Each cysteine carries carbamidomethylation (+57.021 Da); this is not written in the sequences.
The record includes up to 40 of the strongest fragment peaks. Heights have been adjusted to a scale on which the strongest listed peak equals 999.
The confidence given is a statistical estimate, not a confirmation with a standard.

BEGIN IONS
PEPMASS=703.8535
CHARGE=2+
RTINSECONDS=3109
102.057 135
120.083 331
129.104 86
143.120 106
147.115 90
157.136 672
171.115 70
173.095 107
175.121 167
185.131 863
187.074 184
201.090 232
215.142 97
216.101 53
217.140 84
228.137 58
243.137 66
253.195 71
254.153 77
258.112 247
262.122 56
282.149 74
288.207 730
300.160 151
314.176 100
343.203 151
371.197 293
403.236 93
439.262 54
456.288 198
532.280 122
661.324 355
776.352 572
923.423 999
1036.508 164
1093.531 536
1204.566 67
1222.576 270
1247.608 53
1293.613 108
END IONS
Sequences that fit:
#1 LAEGLFDEEDLR | very high
Modifications: none | Molecular formula: C61H95N15O23 | Theoretical neutral mass: 1405.6725 Da | Mass error: +14.2 ppm | Explained intensity: 88% | Bond coverage: 11 of 11 | From protein: Carboxylesterase (yodD, A0A1D2KER2) | Organism: Brochothrix thermosphacta | Observed mass: 1405.692 Da | Residues the ladder does not order: none
Marked peaks:
  102.06 immonium E
  120.08 immonium F
  143.12 int. GL-CO
  157.14 a2
  171.12 int. GL
  173.10 int. AE-CO
  175.12 y1
  185.13 b2
  187.07 int. EG
  201.09 int. AE
  258.11 int. AEG
  282.15 int. EGL-H2O
  288.21 y2
  300.16 int. EGL
  314.18 b3
  343.20 a4
  371.20 b4
  403.24 y3
  532.28 y4
  661.32 y5
  776.35 y6
  923.42 y7
  1036.51 y8
  1093.53 y9
  1204.57 y10-H2O
  1222.58 y10
  1293.61 y11

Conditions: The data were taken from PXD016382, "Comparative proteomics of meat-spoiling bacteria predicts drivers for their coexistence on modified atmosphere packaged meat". Experimental condition: material: bacterial cells; medium: meat simulation medium; time: exponential growth phase. The protein sample was treated with trypsin for digestion. The peptide ions were fragmented by HCD; the mass spectrometer was Q Exactive HF-X.